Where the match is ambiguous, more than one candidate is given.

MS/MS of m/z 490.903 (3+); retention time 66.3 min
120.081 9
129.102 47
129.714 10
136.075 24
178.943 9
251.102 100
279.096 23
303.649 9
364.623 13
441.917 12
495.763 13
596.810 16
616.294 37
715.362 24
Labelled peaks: 616.294 y6+; 715.362 y7+ +V; 495.763 y9++ +FK; 596.810 y11++ +AM; 279.096 b2+ +DY; 129.102 y1-H2O+; 251.102 a2+; 120.081 immonium F; 136.075 immonium Y
Top candidate: DYAMFKVGPEADK [fairly high]
PTMs: none | Formula: C66H99N15O21S | Monoisotopic mass: 1469.6861 Da | Matched intensity: 85% | Bond coverage: 4 of 12 | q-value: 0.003 | Source protein: Fibrinogen gamma chain (FGG, P02679) | Residues: 287-299 | Residues the ladder does not order: D1-Y2, A3-M4, F5-K6, G8-K13

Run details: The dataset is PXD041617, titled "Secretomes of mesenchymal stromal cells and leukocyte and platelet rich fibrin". The sample was sourced from Homo sapiens. The study compares the secreted proteome of human bone marrow mesenchymal stromal cells with that of leukocyte- and platelet-rich fibrin, an established growth-factor therapy, in the context of wound healing and regeneration. Conditioned media from three donors per group were analysed by label-free quantitative proteomics, with an additional pooled sample per group. Experimental condition: material: L-PRF conditioned medium; extract: conditioned medium, 3 kDa ultrafiltration. The protein sample was treated with trypsin for digestion. Instrument: LTQ Orbitrap Elite, HCD.